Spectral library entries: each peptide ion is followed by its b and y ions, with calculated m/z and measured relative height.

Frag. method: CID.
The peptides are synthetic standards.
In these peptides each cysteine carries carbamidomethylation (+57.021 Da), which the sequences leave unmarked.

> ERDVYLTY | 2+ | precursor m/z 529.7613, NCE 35
x 182.0812 I 71.0 ann y1
x 250.6268 I 3.0 ann b4 2+
x 283.1288 I 58.0 ann y2
x 286.1510 I 1.0 ann b2
x 396.2129 I 12.0 ann y3
x 401.1779 I 4.0 ann b3
x 439.2243 I 64.0 ann b7 2+
x 465.2400 I 1.0 ann y7 2+
x 500.2463 I 14.0 ann b4
x 559.2762 I 7.0 ann y4
x 663.3097 I 16.0 ann b5
x 773.3716 I 2.0 ann y6
x 776.3937 I 72.0 ann b6
x 877.4414 I 100.0 ann b7

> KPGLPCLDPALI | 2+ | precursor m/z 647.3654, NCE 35
x 226.1550 I 2.0 ann b2
x 245.1860 I 7.0 ann y2
x 396.2605 I 38.0 ann b4
x 413.2758 I 19.0 ann y4
x 525.2761 I 16.0 ann b10 2+
x 528.3028 I 3.0 ann y5
x 581.8181 I 100.0 ann b11 2+
x 766.4280 I 5.0 ann b7
x 881.4550 I 30.0 ann b8
x 898.4703 I 12.0 ann y8
x 1049.5448 I 19.0 ann b10
x 1068.5758 I 1.0 ann y10
x 1162.6289 I 4.0 ann b11

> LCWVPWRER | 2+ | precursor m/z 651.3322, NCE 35
x 274.1220 I 34.1 ann b2
x 304.1616 I 6.8 ann y2
x 323.6746 I 2.3 ann y4 2+
x 372.2010 I 30.7 ann y5 2+
x 421.7352 I 17.0 ann y6 2+
x 460.2627 I 53.4 ann y3
x 499.7551 I 5.7 ann b7 2+
x 514.7748 I 30.7 ann y7 2+
x 559.2697 I 21.6 ann b4
x 564.2764 I 5.7 ann b8 2+
x 594.7902 I 34.1 ann y8 2+
x 646.3420 I 2.3 ann y4
x 743.3947 I 100.0 ann y5
x 842.4018 I 15.9 ann b6
x 998.5029 I 10.2 ann b7
x 1028.5425 I 14.8 ann y7
x 1127.5455 I 71.6 ann b8

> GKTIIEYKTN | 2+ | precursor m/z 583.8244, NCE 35
x 186.1237 I 27.0 ann b2
x 234.1084 I 10.8 ann y2
x 287.1714 I 10.8 ann b3
x 321.6947 I 2.7 ann b6 2+
x 327.6583 I 8.1 ann y5 2+
x 362.2034 I 14.9 ann y3
x 384.2003 I 6.8 ann y6 2+
x 400.2554 I 50.0 ann b4
x 403.2263 I 4.1 ann b7 2+
x 467.2738 I 12.2 ann b8 2+
x 491.2662 I 8.1 ann y8 2+
x 513.3395 I 40.6 ann b5
x 517.7977 I 37.8 ann b9 2+
x 525.2667 I 58.1 ann y4
x 555.3137 I 86.5 ann y9 2+
x 642.3821 I 24.3 ann b6
x 654.3093 I 74.3 ann y5
x 767.3934 I 100.0 ann y6
x 805.4454 I 20.3 ann b7
x 880.4775 I 43.2 ann y7
x 933.5404 I 39.2 ann b8
x 981.5251 I 66.2 ann y8
x 1034.5880 I 8.1 ann b9